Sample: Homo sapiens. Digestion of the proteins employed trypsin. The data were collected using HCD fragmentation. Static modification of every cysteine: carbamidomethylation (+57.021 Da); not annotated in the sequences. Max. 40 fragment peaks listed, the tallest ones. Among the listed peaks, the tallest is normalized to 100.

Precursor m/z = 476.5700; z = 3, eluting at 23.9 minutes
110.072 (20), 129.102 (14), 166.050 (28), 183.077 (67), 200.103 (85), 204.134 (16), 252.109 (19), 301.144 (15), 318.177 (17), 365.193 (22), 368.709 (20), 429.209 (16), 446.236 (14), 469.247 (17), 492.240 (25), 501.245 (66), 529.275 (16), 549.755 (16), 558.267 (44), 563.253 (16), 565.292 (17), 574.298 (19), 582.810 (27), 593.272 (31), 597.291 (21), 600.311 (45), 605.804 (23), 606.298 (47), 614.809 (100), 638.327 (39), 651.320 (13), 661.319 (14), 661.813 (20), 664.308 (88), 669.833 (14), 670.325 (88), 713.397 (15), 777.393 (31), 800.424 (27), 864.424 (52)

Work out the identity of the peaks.
204.13 = y2; 318.18 = y3; 446.24 = y4; 593.27 = y5; 664.31 = y6; 777.39 = y7; 864.42 = y8; 501.25 = y9^2+; 558.27 = y10^2+; 614.81 = y11^2+; 200.10 = b2; 651.32 = b6; 129.10 = y1-H2O; 429.21 = y4-NH3; 529.28 = y5-CH4SO; 600.31 = y6-CH4SO; 713.40 = y7-CH4SO; 800.42 = y8-CH4SO; 469.25 = y9-CH4SO^2+; 492.24 = y9-H2O^2+; 549.76 = y10-NH3^2+; 582.81 = y11-CH4SO^2+; 605.80 = y11-H2O^2+; 606.30 = y11-NH3^2+; 669.83 = y12-H2O^2+; 670.33 = y12-NH3^2+; 183.08 = b2-NH3; 252.11 = int NH; 365.19 = int INH; 110.07 = imm H

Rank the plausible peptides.
* AQINHSIAM(ox)QNGK - 0.90

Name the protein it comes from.
Myozenin-2 (MYOZ2, Q9NPC6), residues 79 to 91.

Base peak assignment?
The m/z 614.809 peak is y11^2+, meaning the last 11 residues (INHSIAMQNGK), charge 2+.

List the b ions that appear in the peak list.
b2 and b6.

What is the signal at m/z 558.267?
The identity of the m/z 558.267 peak is y10^2+: the last 10 residues (NHSIAMQNGK), charge 2+.